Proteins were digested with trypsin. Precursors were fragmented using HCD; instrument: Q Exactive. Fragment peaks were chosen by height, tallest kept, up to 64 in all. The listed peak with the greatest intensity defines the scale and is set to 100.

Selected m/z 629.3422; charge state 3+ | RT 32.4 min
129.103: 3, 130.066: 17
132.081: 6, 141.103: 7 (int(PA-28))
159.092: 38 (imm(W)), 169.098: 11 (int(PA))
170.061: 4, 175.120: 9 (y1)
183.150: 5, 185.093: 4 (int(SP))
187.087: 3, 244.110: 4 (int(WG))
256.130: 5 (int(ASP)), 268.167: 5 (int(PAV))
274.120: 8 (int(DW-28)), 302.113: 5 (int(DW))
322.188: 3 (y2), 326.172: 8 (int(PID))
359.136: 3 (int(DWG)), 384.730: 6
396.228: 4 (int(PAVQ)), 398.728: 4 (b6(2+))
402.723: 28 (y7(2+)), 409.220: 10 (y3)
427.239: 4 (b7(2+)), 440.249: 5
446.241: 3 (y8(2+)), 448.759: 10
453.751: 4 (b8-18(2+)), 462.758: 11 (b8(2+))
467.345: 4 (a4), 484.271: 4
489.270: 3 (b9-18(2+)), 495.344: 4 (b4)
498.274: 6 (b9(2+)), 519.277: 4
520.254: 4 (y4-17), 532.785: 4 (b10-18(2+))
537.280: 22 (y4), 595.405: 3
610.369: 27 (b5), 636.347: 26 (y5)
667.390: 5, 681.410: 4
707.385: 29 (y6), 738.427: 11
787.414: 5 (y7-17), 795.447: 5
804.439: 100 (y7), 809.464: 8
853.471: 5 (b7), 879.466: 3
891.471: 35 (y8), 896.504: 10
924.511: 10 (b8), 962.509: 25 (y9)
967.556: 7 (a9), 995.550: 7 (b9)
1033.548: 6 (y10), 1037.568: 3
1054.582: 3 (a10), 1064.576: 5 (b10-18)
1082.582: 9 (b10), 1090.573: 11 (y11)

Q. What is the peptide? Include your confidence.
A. RKPIDWGAASPAVQSFR (confident, 99%)

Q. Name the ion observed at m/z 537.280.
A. The ion at m/z 537.280 is y4, corresponding to the last 4 residues (QSFR), charge 1+.